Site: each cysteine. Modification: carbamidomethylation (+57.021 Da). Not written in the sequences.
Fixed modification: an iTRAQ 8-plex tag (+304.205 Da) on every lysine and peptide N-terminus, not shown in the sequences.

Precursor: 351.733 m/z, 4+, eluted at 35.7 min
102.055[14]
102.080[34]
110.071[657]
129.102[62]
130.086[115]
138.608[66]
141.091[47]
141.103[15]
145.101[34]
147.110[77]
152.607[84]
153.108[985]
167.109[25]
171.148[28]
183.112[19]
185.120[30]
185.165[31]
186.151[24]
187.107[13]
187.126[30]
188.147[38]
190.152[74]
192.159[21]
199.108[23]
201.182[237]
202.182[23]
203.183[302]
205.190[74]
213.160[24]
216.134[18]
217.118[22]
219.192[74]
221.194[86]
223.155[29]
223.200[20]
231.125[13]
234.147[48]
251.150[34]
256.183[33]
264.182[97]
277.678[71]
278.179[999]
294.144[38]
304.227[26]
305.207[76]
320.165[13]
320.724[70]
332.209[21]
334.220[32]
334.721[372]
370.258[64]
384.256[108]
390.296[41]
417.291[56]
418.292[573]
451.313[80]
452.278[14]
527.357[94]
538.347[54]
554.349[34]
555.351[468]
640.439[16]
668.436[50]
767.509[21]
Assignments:
imm. H	110.071
internal-IV-CO	185.165
internal-VS	187.107
internal-IV	213.160
internal-HI-CO	223.155
internal-HI	251.150
b2^2	278.179
b3^2	334.721
b4^2	384.256
a1	390.296
b1	418.292
y1	451.313
a2	527.357
y2	538.347
b2	555.351
a3	640.439
b3	668.436
b4	767.509
Best hit: LHIVVSK - 98%
Modified residues: only the fixed ones | Share of listed intensity explained: 52% | Precursor neutral mass: 1402.903 Da | Residues whose order the peaks leave open: none

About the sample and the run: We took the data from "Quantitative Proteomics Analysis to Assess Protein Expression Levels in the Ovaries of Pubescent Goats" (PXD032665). The sample is from Capra hircus. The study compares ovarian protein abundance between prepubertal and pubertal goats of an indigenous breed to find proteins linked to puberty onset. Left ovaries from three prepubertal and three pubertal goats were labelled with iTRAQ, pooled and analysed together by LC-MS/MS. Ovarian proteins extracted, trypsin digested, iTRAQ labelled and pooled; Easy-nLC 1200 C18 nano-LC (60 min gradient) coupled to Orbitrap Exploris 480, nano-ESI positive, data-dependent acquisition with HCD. Recorded for this sample: strain: Anhui white goat; material: ovary; itraq mix: prepubertal and pubertal ovaries. enzyme=trypsin.